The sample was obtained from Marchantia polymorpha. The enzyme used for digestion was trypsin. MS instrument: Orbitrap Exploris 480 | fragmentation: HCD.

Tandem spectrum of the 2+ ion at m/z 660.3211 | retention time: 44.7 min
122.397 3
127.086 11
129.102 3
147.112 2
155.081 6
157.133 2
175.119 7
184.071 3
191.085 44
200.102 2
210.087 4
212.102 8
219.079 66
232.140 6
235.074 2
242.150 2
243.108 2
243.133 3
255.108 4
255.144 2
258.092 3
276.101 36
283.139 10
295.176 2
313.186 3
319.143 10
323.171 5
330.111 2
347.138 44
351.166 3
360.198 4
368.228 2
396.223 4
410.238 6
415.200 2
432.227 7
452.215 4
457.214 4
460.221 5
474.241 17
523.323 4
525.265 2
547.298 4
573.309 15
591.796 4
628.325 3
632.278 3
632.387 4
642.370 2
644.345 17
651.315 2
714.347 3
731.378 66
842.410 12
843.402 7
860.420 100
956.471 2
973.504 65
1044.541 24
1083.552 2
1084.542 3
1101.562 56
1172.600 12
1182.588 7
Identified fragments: 155.081 -> b2-CH4SO; 175.119 -> y1; 191.085 -> a2; 200.102 -> int(AGA); 212.102 -> b3-CH4SO; 219.079 -> b2; 232.140 -> y2; 242.150 -> int(GAI); 243.108 -> int(NQ); 243.133 -> int(IE); 258.092 -> b3-H2O; 276.101 -> b3; 283.139 -> b4-CH4SO; 313.186 -> int(AGAI); 319.143 -> a4; 347.138 -> b4; 360.198 -> y3; 396.223 -> b5-CH4SO; 432.227 -> a5; 457.214 -> y4-NH3; 460.221 -> b5; 474.241 -> y4; 525.265 -> b6-CH4SO; 573.309 -> y5; 628.325 -> parent-CH4SO^2+; 644.345 -> y6; 651.315 -> parent-H2O^2+; 714.347 -> y7-NH3; 731.378 -> y7; 842.410 -> y8-H2O; 843.402 -> y8-NH3; 860.420 -> y8; 956.471 -> y9-NH3; 973.504 -> y9; 1044.541 -> y10; 1083.552 -> y11-H2O; 1084.542 -> y11-NH3; 1101.562 -> y11; 1172.600 -> y12
Best candidate: M(ox)AGAIESAVNQGR (0.99)
PTMs: oxidation on M1
Chemical formula: C52H90N18O20S
Calculated mass: 1318.6299 Da
Explained intensity: 88%
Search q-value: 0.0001
From protein: Uncharacterized protein (AXG93_1712s1150, A0A176VYW6)
Measured neutral mass: 1318.628 Da
Order taken from the database: none